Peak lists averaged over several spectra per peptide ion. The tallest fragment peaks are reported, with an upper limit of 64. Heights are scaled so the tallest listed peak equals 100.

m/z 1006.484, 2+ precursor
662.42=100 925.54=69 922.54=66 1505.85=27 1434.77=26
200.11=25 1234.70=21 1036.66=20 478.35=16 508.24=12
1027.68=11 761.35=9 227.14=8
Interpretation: AQGSYAEAQALFLSPDESK
Est. probability: 0.90
Molecular formula: C88H134N22O32
Monoisotopic mass: 2010.9535 Da
Peak labels:
662.42=100[y6] 925.54=69[?] 922.54=66[y8] 1505.85=27[y14] 1434.77=26[y13]
200.11=25[b2] 1234.70=21[y11] 1036.66=20[?] 478.35=16[y4] 508.24=12[?]
1027.68=11[?] 761.35=9[b8-NH3] 227.14=8[?]

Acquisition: The biological material was derived from Zea mays. The fragmentation method was HCD. Low-resolution MS/MS; allow 0.5 m/z on fragment masses.